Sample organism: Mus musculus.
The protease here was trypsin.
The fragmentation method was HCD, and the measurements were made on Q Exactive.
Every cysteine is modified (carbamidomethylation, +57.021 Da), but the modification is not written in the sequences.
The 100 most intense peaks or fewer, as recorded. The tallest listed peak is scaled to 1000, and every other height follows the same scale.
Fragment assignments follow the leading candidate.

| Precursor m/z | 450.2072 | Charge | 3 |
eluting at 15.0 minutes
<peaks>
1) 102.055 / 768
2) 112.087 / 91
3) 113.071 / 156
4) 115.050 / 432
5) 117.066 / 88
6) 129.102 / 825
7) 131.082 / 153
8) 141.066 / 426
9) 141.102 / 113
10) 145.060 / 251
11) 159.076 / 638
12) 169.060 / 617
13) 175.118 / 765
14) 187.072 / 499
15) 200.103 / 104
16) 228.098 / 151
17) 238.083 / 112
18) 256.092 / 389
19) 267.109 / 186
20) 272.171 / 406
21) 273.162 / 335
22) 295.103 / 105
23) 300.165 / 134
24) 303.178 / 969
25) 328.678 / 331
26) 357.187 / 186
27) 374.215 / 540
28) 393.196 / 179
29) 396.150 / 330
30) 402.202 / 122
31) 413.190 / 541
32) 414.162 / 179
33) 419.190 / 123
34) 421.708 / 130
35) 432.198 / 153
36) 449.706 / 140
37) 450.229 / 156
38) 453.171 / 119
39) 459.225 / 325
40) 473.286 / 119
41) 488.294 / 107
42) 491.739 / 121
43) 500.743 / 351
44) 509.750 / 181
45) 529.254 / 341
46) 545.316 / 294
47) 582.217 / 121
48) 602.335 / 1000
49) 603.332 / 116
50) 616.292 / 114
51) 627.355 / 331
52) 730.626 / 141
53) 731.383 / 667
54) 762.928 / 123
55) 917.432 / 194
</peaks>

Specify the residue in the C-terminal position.
Arginine (R).

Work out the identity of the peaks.
a1 = 102.055; immonium R-NH3 = 112.087; internal GS-CO = 117.066; internal GS = 145.060; a2 = 159.076; b2-H2O = 169.060; y1 = 175.118; b2 = 187.072; b3-H2O = 256.092; internal GK[GG]-CO = 272.171; y3^2 = 273.162; internal GK[GG] = 300.165; y2 = 303.178; y5-H2O^2 = 357.187; b5-H2O = 414.162; y6-H2O^2 = 421.708; y7^2 = 459.225; y8-H2O^2 = 500.743; y8^2 = 509.750; y9-H2O^2 = 529.254; y3 = 545.316; y4 = 602.335; y5 = 731.383

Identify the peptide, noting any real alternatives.
EGSGTGEEGK[GG]QR 99%

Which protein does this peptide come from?
Exocyst complex component 8 (Exoc8, Q6PGF7), residues 140 to 151.

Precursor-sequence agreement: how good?
Referenced to the computed m/z of 450.2078, the error is -1.3 ppm.

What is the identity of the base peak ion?
At m/z 602.335 the ion is y4, which denotes the last 4 residues (GKQR), charge 1+.

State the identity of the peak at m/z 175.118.
mz=175.118; ion=y1; description=the last residue (R), charge 1+